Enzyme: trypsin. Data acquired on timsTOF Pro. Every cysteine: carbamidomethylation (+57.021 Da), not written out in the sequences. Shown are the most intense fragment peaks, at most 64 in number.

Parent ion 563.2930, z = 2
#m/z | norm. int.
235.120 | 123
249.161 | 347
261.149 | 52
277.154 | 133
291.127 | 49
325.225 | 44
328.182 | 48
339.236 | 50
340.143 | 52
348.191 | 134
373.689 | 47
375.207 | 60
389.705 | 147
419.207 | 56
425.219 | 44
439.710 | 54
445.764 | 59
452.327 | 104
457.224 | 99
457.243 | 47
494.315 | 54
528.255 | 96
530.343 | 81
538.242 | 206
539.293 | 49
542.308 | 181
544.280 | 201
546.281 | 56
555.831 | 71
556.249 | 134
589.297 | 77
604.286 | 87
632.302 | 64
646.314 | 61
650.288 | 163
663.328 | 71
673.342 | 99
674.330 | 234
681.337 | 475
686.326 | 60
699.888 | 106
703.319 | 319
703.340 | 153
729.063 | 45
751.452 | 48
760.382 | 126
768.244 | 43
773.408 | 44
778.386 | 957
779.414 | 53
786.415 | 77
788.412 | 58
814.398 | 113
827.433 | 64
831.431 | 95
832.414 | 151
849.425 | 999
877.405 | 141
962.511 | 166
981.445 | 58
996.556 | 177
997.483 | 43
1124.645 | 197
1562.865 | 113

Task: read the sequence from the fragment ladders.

Precursor m/z 563.2930 at 2+ works out to 1124.571 Da neutral mass.

The y-ion series, read from the C-terminus, with a start of 19.018 (water plus a proton):
y(n) 457.243: +438.225 = a stretch that the mass alone does not identify
y(n) 544.280: +87.037 = S
y(n) 681.337: +137.057 = H
y(n) 778.386: +97.049 = P
y(n) 849.425: +71.039 = A
y(n) 962.511: +113.086 = L/I
The last y ion falls 163.07 short of MH+, which corresponds to Y

From the N-terminus, the b series, with one proton (1.007) as its origin:
b2 277.154: +276.147 = tentatively L/I + Y, order unknown
b3 348.191: +71.037 = A
b(n) 832.414: +484.223 = a stretch that the mass alone does not identify
Last b ion to whole peptide (MH+, less water): 275.15 = tentatively F + K, order unknown

Given the precursor mass, the b ion at 832.414 and the y ion at 457.243 break bonds that are 163.07 apart: Y

Combined: YLAPHSY[gap 275.15]. These steps give only the mass of each gap. L = Leu or Ile.

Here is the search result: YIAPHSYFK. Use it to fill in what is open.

The gap of 275.15 is FK, calculated 275.163.
Whole peptide: calculated 1124.565 Da, measured 1124.571.

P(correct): 0.99
Peak labels: 235.120 -> internal-PH | 249.161 -> a2 | 277.154 -> b2 | 348.191 -> b3 | 389.705 -> y6^2 | 425.219 -> y7^2 | 457.243 -> y3 | 544.280 -> y4 | 663.328 -> y5-18 | 681.337 -> y5 | 760.382 -> y6-18 | 778.386 -> y6 | 814.398 -> b7-18 | 831.431 -> y7-18 | 832.414 -> b7 | 849.425 -> y7 | 962.511 -> y8